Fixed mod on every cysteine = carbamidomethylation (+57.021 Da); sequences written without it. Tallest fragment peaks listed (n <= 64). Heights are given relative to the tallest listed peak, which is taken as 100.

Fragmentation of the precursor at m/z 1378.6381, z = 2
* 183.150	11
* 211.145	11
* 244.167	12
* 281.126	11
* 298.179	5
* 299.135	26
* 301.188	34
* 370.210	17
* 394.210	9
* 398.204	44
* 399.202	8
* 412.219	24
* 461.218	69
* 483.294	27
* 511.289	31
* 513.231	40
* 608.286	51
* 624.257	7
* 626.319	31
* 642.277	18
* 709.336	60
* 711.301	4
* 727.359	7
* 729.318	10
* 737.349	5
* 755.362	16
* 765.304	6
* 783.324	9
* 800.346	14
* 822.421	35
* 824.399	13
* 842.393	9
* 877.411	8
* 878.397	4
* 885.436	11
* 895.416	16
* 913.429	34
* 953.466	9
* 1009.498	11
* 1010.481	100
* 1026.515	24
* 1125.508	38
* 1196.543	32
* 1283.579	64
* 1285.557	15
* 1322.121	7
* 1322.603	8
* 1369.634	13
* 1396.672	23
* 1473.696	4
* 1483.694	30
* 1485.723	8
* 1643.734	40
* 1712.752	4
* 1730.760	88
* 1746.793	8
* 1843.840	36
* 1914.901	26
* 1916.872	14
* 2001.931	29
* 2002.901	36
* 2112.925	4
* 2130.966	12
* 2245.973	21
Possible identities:
- LPSNVDQ(deam)SALSCSLSADGMLTFCGPK - 98%
Modifications: deamidation on Q7 | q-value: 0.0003 | Protein's organism: Homo sapiens | Observed mass: 2755.262 Da
Peak assignments: 244.17 y2; 301.19 y3; 461.22 y4; 608.29 y5; 709.34 y6; 822.42 y7; 953.47 y8; 1010.48 y9; 1125.51 y10; 1196.54 y11; 1283.58 y12; 1396.67 y13; 1483.69 y14; 1643.73 y15; 1730.76 y16; 1843.84 y17; 1914.90 y18; 2001.93 y19; 2130.97 y20; 2245.97 y21; 211.15 b2; 298.18 b3; 412.22 b4; 511.29 b5; 626.32 b6; 755.36 b7; 842.39 b8; 913.43 b9; 1026.52 b10; 1473.70 b14; 1746.79 b17; 1712.75 y16-18; 2112.93 y20-18; 394.21 b4-18; 737.35 b7-18; 895.42 b9-18; 1009.50 b10-17; 1916.87 b19-18; 183.15 a2; 483.29 a5; 885.44 a9; 1369.63 p-18^2; 281.13 internal PSN-18; 299.14 internal PSN; 398.20 internal PSNV; 513.23 internal PSNVD; 642.28 internal PSNVDQ(deam)

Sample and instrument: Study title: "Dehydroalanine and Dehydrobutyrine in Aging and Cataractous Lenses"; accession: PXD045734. Taxonomy: Homo sapiens. Experimental condition: material: lens fiber cells; extract: urea-insoluble fraction. Digest: trypsin. Instrument and fragmentation method: Q Exactive, HCD.